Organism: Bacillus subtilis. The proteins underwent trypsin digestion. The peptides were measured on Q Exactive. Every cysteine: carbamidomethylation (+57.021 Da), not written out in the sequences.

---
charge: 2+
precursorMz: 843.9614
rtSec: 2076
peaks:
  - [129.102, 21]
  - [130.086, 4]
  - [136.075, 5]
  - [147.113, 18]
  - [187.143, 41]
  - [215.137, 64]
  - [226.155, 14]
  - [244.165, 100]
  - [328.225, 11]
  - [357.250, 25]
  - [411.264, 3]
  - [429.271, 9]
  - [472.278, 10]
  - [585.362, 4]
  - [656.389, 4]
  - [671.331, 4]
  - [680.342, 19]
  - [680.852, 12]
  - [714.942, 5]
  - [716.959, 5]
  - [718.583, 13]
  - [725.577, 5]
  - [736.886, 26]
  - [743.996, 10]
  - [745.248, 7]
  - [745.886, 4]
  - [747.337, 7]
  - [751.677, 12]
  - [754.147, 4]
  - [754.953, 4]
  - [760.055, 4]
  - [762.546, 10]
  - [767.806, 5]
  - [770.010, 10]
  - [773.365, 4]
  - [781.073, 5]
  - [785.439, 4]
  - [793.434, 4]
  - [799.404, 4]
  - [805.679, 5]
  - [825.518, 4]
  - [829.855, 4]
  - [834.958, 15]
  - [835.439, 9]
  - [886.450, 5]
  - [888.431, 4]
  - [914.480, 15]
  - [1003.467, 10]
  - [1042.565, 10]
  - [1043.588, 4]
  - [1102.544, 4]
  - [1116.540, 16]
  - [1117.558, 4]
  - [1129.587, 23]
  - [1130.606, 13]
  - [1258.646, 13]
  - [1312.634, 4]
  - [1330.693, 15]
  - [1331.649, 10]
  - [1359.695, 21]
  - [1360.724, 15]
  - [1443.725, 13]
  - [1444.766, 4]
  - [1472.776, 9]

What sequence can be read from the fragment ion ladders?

The precursor appears at m/z 843.9614 with charge 2+; its neutral mass is 1685.908 Da.

Reading the y ions from the C-terminus, with water plus a proton (19.018) as the start:
y1 147.113: +128.095 = K
y2 244.165: +97.052 = P
y3 357.250: +113.085 = L/I
y4 472.278: +115.028 = D
y5 585.362: +113.084 = L/I
y6 656.389: +71.027 = A
y7 785.439: +129.050 = E
y8 914.480: +129.041 = E
y9 1042.565: +128.085 = K
y11 1258.646: +216.081 = a gap (could be D + T, or E + S, in either order)
y12 1359.695: +101.049 = T
y13 1472.776: +113.081 = L/I
Whole peptide (MH+) minus the last y ion: 214.14 = a gap (could be L/I + T, in either order)

b-ion series, N-terminus onward, starting at 1.007 (a proton):
b2 215.137: +214.130 = a gap (could be L/I + T, in either order)
b3 328.225: +113.088 = L/I
b4 429.271: +101.046 = T
b(n) 1102.544: +673.273 = a stretch that the mass alone does not identify

What the steps support is [gap 214.130]LT[gap 216.081]KEEALDLPK; they leave the rest open. L stands for leucine or isoleucine, which have the same mass.

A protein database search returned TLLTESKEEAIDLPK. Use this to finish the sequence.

TL weighs 214.132, for the gap of 214.130.
ES weighs 216.075, for the gap of 216.081.
Peptide mass: 1685.909 Da (calculated).

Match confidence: 0.99
Fragment ions: 129.102 is y1-H2O, 130.086 is y1-NH3, 147.113 is y1, 187.143 is a2, 215.137 is b2, 226.155 is y2-H2O, 244.165 is y2, 328.225 is b3, 357.250 is y3, 411.264 is b4-H2O, 429.271 is b4, 472.278 is y4, 585.362 is y5, 656.389 is y6, 680.342 is y12²⁺, 736.886 is y13²⁺, 785.439 is y7, 793.434 is y14²⁺, 834.958 is precursor-H2O²⁺, 835.439 is precursor-NH3²⁺, 914.480 is y8, 1042.565 is y9, 1102.544 is b10, 1258.646 is y11, 1330.693 is b12, 1359.695 is y12, 1472.776 is y13